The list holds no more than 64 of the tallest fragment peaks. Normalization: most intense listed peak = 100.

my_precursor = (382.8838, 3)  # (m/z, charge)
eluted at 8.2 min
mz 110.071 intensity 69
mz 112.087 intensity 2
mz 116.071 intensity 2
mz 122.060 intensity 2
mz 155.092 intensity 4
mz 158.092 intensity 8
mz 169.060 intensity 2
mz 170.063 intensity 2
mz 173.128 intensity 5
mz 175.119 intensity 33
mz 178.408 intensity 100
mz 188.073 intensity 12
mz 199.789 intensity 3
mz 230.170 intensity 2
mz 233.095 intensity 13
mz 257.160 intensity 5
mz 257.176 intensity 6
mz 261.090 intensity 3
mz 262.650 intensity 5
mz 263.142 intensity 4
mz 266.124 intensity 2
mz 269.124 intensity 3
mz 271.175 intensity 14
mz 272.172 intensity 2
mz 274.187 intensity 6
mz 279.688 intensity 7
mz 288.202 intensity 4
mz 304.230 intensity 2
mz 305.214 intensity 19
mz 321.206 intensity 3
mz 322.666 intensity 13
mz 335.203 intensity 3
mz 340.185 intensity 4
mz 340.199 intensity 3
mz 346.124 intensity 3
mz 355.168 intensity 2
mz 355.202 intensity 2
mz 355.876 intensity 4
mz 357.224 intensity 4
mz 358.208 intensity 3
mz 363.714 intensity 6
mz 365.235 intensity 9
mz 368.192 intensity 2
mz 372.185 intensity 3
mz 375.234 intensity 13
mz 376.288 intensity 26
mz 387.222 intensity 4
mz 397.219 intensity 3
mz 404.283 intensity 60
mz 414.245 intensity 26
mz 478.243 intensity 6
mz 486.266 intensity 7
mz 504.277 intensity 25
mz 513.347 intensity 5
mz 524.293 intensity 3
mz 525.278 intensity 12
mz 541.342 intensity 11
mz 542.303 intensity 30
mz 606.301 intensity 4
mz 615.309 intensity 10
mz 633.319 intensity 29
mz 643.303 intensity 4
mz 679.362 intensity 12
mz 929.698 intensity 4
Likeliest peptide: [+304.2071]-VHQGM[+15.9949]VR - secure
Modified residues: a TMTpro tag on the N-terminus and oxidation on M5; Matched intensity: 51%; Bonds covered: 6 of 6; Taxon: Homo sapiens; Residues the ladder does not order: none
What each peak is: 110.07 (imm H), 404.28 (b1), 175.12 (y1), 542.30 (y5-CH4SO), 414.25 (y4-CH4SO), 376.29 (a1), 305.21 (whole tag), 271.18 (b2++), 679.36 (y6-CH4SO), 541.34 (b2), 158.09 (y1-NH3), 363.71 (b4++), 274.19 (y2), 478.24 (y4), 513.35 (a2), 257.16 (y2-NH3), 340.19 (y6-CH4SO++), 357.22 (y3-CH4SO), 606.30 (y5), 335.20 (b3++), 372.19 (y6++), 355.20 (b4-NH3++), 112.09 (imm R-NH3)

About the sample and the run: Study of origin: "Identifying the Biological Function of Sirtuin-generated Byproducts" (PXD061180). The origin of the sample is Homo sapiens. Sample conditions: strain: HCT116; material: cell lysate; extract: soluble fraction after 48-58 °C heat gradient; multiplexed treatments: water control, O-acetyl-ADP-ribose, ADP-ribose, nicotinamide, NAD, AMP (1 mM each). Enzyme used for proteolysis: trypsin. Acquisition: HCD on Orbitrap Fusion Lumos.